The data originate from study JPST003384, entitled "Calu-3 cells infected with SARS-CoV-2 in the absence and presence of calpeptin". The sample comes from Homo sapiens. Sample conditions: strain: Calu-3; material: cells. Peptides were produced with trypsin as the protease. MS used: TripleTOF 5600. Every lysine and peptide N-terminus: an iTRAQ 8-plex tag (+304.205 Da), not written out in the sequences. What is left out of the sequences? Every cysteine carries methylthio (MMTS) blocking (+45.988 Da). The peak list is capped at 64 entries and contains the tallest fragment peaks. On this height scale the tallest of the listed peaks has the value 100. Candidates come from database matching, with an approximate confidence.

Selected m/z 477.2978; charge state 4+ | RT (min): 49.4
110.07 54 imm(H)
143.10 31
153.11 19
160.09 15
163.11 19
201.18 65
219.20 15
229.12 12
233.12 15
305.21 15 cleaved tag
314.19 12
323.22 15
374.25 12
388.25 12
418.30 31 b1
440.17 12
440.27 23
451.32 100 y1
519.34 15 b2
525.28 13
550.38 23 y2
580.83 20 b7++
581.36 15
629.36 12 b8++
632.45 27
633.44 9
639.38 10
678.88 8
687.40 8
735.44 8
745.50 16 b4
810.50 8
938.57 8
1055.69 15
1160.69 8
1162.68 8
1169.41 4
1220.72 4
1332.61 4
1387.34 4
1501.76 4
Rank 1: LTLLHYDPVVK [very strong]
Bonds covered: 7 of 10
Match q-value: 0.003
Neutral mass: 1905.162 Da
Stretches of unproven order: H5-D7